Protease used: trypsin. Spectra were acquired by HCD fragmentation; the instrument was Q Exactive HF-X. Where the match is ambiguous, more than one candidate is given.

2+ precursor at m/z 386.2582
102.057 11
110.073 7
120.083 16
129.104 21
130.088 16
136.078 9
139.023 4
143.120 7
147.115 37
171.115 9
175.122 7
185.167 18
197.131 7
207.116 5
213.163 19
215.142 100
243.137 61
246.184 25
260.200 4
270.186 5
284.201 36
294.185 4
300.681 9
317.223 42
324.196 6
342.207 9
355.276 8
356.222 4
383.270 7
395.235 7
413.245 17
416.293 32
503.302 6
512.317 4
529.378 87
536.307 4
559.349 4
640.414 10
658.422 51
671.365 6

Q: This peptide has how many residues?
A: Residues: 7.

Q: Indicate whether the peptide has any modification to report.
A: No, none to report.

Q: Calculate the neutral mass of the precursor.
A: 770.502 Da = 2 × (m/z − 1.00728).

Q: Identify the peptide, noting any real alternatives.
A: LEIVAVK
Est. probability: 99%
Close rivals: nothing close

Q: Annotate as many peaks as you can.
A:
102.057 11 immonium E
110.073 7 none
120.083 16 none
129.104 21 y1-H2O
130.088 16 y1-NH3
136.078 9 none
139.023 4 none
143.120 7 VA-CO internal
147.115 37 y1
171.115 9 VA internal
175.122 7 none
185.167 18 IV-CO internal
197.131 7 none
207.116 5 none
213.163 19 IV internal
215.142 100 a2
243.137 61 b2
246.184 25 y2
260.200 4 none
270.186 5 VAV internal
284.201 36 IVA internal
294.185 4 none
300.681 9 none
317.223 42 y3
324.196 6 EIV-H2O internal
342.207 9 EIV internal
355.276 8 none
356.222 4 b3
383.270 7 IVAV internal
395.235 7 none
413.245 17 EIVA internal
416.293 32 y4
503.302 6 none
512.317 4 none
529.378 87 y5
536.307 4 none
559.349 4 none
640.414 10 y6-H2O
658.422 51 y6
671.365 6 none

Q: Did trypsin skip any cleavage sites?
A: None were missed.

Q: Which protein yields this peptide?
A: TIGR00266 family protein (RAK27_00865, A0AAW9K1D8, Carnobacterium maltaromaticum), residues 174 to 180.

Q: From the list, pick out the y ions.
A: y1, y2, y3, y4, y5 and y6.